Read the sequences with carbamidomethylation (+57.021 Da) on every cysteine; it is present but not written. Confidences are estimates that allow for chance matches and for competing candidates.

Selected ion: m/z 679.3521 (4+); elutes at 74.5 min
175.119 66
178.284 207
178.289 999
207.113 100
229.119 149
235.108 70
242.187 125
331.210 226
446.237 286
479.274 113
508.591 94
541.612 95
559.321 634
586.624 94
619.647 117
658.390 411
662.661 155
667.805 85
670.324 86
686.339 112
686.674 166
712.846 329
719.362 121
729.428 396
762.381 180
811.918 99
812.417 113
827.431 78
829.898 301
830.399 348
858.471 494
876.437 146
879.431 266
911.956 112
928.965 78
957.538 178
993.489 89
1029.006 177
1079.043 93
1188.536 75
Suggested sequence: FSPGYMAMAHQLPVAGVVEAVIDGVR, probability 90%
Molecular formula: C122H192N32O34S2
Theoretical neutral mass: 2713.3720 Da
Precursor error: +2.7 ppm
Intensity explained: 56%
Backbone bonds with an ion: 11 of 25
Observed mass: 2713.379 Da
Residues the ladder does not order: F1-S2, P3-L12, P13-G16, G24-V25
Fragment ions: 175.119: y(1), 207.113: a(2), 229.119: int(VE), 235.108: b(2), 331.210: y(3), 446.237: y(4), 479.274: y(9)^2, 559.321: y(5), 658.390: y(6), 667.805: b(12)^2, 729.428: y(7), 827.431: y(24)^3, 829.898: b(16)^2, 830.399: b(16)^2 M+1, 858.471: y(8), 879.431: b(17)^2, 928.965: b(18)^2, 957.538: y(9), 993.489: b(19)^2, 1029.006: b(20)^2

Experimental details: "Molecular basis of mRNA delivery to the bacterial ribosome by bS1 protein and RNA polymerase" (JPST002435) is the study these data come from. The sample is from Escherichia coli. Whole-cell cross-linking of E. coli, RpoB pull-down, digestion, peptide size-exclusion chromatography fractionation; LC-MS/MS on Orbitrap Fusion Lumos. Recorded for this sample: fraction: peptide SEC fraction 6. Cleavage enzyme: trypsin. Instrument = Orbitrap Fusion Lumos; fragmentation = HCD.